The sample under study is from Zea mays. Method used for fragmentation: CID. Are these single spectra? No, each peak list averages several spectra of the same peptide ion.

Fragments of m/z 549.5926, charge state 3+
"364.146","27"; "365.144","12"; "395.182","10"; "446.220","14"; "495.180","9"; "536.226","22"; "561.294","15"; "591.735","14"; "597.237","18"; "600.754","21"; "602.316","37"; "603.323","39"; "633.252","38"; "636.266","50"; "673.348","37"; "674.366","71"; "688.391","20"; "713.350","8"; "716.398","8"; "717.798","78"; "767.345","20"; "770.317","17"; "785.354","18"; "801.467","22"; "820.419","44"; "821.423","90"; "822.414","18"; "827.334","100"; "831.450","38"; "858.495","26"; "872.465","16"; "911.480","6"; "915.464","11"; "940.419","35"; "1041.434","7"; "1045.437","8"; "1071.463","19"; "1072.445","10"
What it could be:
1) LVYAEMLGHDASFGH - 0.99
PTMs: none; Molecular formula: C74H107N19O22S; Calculated mass: 1645.7559 Da; Residues the ladder does not order: D10-H15
Annotated peaks:
- int(YAE), 364.146
- int(YAE) isotope, 365.144
- int(YAEM), 495.180
- y10++, 536.226
- y11-H2O++, 591.735
- y11++, 600.754
- y6, 633.252
- y12++, 636.266
- y13++, 717.798
- y14++, 767.345
- y7, 770.317
- b7, 820.419
- y8, 827.334
- y9, 940.419
- y10, 1071.463